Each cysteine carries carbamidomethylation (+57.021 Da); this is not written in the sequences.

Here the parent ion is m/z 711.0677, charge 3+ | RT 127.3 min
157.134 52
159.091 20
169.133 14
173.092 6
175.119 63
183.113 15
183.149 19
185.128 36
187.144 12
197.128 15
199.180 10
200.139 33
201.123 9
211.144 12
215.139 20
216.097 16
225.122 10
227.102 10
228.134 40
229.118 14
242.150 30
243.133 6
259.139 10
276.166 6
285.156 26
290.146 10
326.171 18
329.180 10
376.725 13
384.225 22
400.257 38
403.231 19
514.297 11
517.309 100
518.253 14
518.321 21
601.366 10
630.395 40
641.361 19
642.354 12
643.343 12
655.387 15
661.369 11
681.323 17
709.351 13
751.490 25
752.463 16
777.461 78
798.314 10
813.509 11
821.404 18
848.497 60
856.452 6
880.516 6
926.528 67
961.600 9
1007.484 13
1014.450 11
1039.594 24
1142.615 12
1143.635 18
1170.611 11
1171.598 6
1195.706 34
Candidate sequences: {"ALAGTQVGGTVTNLAFLGALTR": "90%"}
PTMs: none | Intensity explained: 42% | Bonds covered: 10 of 21 | Protein match: Methylcrotonyl-CoA carboxylase, alpha subunit (mccA, Q5LPR0) | Location: 408-429 | Order taken from the database: A1-L2, A3-V7, G8-T10, V11-N13, G18-L20
Matched peaks: 157.134 (a2), 175.119 (y1), 185.128 (b2), 216.097 (internal GGT), 242.150 (internal LAG), 259.139 (y2-NH3), 276.166 (y2), 285.156 (internal QVG), 329.180 (internal TQV), 517.309 (y5), 630.395 (y6), 641.361 (b7), 777.461 (y7), 848.497 (y8), 856.452 (b10), 1142.615 (a13), 1170.611 (b13)

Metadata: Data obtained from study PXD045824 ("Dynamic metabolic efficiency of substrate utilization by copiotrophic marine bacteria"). Organisms in this study: Alteromonas macleodii and Ruegeria pomeroyi DSS-3. Digestion was done with trypsin. Acquisition instrument: Orbitrap Fusion.